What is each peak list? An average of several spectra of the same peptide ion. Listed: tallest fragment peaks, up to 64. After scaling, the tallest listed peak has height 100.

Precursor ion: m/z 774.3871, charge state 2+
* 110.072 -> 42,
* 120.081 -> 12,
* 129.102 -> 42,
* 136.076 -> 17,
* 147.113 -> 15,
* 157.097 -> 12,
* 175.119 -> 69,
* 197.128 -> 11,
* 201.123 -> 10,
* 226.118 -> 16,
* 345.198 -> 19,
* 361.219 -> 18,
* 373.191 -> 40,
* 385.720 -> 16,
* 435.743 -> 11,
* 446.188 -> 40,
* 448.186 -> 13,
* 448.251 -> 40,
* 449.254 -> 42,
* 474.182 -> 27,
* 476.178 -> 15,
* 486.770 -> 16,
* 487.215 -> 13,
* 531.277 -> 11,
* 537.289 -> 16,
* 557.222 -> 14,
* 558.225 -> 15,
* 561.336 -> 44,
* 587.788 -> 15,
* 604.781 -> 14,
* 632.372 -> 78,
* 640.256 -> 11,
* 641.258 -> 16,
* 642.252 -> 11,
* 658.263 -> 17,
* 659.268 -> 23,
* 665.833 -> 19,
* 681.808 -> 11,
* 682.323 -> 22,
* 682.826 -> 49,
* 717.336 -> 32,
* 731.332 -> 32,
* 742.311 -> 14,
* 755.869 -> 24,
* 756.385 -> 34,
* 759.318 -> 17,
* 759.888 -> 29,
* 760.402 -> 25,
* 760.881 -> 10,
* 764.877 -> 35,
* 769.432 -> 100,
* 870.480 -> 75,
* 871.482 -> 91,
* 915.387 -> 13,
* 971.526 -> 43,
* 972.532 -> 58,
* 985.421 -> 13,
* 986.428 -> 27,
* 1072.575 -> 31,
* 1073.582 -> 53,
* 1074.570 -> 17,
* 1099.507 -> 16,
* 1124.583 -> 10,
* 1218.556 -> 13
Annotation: 175.119 (y1+), 361.219 (y3+), 448.251 (y4+), 561.336 (y5+), 632.372 (y6+), 769.432 (y7+), 870.480 (y8+), 435.743 (y8++), 971.526 (y9+), 1072.575 (y10+), 373.191 (b4+), 345.198 (a4+), 110.072 (immonium H)
Shortlist:
#1 ICGVCTTTHALSSVR: 99%
PTMs: none | Molecular formula: C63H110N20O21S2 | Explained intensity: 35% | Cleavages seen: 10 of 14 | Protein: Hydrogenase-2 large chain (hybC, P0ACE0) | Residues: 60-74 | Species: Escherichia coli | Residues the ladder does not order: I1-V4, S13-V14

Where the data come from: Species of origin: Escherichia coli. Fragmentation | HCD.